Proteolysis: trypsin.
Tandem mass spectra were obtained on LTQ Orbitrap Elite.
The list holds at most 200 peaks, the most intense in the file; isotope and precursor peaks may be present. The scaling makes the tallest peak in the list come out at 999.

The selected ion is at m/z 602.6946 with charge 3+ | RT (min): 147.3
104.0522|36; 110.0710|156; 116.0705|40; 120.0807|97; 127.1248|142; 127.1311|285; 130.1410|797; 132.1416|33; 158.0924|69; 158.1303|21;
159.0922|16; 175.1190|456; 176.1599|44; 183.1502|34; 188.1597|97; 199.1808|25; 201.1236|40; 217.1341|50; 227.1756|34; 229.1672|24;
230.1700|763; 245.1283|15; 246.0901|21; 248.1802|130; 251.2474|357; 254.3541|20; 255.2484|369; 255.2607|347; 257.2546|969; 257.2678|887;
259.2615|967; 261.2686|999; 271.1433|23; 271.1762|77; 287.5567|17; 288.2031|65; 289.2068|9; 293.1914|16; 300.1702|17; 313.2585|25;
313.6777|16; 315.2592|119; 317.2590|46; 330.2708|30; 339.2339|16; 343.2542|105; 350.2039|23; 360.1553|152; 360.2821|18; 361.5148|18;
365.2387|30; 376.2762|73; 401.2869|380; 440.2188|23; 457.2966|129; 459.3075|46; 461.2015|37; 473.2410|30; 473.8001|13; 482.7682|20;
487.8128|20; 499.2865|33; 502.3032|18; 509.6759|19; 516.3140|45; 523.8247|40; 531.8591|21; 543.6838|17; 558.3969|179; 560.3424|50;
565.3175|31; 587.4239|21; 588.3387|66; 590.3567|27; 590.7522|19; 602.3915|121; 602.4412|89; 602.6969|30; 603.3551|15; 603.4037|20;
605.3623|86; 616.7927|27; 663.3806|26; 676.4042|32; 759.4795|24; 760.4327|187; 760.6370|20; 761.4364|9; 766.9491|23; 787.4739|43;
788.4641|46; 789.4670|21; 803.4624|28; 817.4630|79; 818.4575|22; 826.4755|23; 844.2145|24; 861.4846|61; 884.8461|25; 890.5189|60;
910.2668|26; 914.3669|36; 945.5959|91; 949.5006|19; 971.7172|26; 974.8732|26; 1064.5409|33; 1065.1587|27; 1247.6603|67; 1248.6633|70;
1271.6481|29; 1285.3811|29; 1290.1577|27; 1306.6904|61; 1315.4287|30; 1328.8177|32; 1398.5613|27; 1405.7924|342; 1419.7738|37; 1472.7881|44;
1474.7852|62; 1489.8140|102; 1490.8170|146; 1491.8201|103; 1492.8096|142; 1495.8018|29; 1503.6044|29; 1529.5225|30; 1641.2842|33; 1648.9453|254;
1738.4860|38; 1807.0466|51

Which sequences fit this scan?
{"[+229.1629]-LNMK[+229.1629]TPFDILR": "confident"}

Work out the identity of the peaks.
175.1190,y1
288.2031,y2
401.2869,y3
516.3140,y4
663.3806,y5
760.4327,y6
861.4846,y7
343.2542,b1
457.2966,b2
588.3387,b3
945.5959,b4
523.8247,b5^2+
1405.7924,b8
158.0924,y1-17
271.1762,y2-17
499.2865,y4-17
315.2592,a1
560.3424,a3
602.6969,p^3+
360.1553,internal PFD
461.2015,internal TPFD
473.2410,internal PFDI
590.3567,internal MK[+229.1629]T
104.0522,immonium M
120.0807,immonium F
230.1700,cleaved tag
127.1248,reporter
127.1311,reporter
130.1410,reporter
289.2068,y2 M+1
761.4364,y6 M+1

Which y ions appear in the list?
y1, y2, y3, y4, y5, y6 and y7.

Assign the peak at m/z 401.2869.
m/z 401.2869 corresponds to y3, i.e. the last 3 residues (ILR), charge 1+.

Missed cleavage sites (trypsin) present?
It contains 1, located after K4.

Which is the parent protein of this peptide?
Vitellinogen open beta-sheet domain-containing protein (MGAL_10B011716, A0A8B6HL13), residues 1859 to 1869.